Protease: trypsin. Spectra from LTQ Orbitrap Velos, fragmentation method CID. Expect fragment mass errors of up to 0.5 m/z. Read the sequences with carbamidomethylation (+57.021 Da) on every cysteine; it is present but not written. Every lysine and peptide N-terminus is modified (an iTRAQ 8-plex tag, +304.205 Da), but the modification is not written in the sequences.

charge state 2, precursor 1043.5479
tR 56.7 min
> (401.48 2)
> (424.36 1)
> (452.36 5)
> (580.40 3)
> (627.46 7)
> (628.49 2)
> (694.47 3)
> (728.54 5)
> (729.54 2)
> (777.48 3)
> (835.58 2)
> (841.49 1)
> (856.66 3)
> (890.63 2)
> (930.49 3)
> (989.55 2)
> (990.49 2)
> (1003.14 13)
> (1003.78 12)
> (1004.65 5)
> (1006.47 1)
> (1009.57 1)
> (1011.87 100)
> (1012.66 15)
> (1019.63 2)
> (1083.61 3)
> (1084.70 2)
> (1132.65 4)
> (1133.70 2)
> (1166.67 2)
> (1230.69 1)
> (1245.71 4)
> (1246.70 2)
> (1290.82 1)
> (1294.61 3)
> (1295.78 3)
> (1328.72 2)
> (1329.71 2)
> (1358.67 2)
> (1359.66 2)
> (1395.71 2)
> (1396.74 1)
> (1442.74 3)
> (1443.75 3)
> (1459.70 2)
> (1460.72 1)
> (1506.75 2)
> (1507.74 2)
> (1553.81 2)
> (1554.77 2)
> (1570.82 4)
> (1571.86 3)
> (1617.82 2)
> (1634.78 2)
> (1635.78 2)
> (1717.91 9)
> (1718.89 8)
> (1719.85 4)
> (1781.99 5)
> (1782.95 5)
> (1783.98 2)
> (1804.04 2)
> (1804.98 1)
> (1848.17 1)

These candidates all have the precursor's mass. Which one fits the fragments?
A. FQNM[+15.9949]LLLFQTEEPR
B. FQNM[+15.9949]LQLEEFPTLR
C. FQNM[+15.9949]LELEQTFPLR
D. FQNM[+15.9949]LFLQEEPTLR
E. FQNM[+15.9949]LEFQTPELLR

E, that is, FQNM[+15.9949]LEFQTPELLR. Series b and y, matched ions: 10 for A, 9 for B, 12 for C, 8 for D and 17 for E.

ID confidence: very high
Interpreted peaks: 627.46: y5 | 728.54: y6 | 856.66: y7 | 1003.78: y8 | 1132.65: y9 | 1245.71: y10 | 452.36: b1 | 580.40: b2 | 694.47: b3 | 841.49: b4 | 1083.61: b6 | 1230.69: b7 | 1442.74: b9-NH3 | 1781.99: b12-NH3 | 424.36: a1 | 628.49: y5+i | 729.54: y6+i | 1004.65: y8+i | 1084.70: b6+i | 1133.70: y9+i | 1246.70: y10+i | 1443.75: b9-NH3+i | 1782.95: b12-NH3+i